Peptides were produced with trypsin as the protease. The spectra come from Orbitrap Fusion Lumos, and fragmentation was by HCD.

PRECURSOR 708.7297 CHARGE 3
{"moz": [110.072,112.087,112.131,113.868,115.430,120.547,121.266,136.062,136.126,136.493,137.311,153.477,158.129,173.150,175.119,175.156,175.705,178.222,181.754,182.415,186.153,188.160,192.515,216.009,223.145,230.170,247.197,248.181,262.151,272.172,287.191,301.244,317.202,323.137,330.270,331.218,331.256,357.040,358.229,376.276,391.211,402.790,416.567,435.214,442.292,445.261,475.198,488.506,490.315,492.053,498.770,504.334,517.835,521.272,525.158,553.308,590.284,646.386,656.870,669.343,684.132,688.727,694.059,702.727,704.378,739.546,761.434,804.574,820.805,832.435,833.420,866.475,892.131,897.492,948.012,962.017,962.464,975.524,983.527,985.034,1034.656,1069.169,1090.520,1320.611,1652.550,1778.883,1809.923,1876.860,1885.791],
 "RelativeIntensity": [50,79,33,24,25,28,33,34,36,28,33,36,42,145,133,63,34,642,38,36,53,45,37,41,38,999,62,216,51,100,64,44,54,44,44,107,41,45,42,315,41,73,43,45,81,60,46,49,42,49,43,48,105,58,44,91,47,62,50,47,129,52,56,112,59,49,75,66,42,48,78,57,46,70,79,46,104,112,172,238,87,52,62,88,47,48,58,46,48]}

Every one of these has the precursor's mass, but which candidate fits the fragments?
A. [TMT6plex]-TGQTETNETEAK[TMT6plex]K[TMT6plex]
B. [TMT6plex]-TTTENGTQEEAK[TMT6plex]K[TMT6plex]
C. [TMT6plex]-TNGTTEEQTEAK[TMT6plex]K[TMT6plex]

The answer is [TMT6plex]-TNGTTEEQTEAK[TMT6plex]K[TMT6plex], option C. Number of matched b and y ions: 9 for A, 8 for B and 15 for C.

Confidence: high
Peaks accounted for: 230.17 intact tag; 376.28 y1; 702.73 parent-H2O^3; 331.22 b1; 517.84 y5^2; 962.46 b7; 1320.61 b10; 1034.66 y5; 833.42 b6; 761.43 y9^2; 402.79 y3^2; 897.49 y12^2; 804.57 y3; 1090.52 b8; 646.39 y7^2; 445.26 b2; 704.38 b5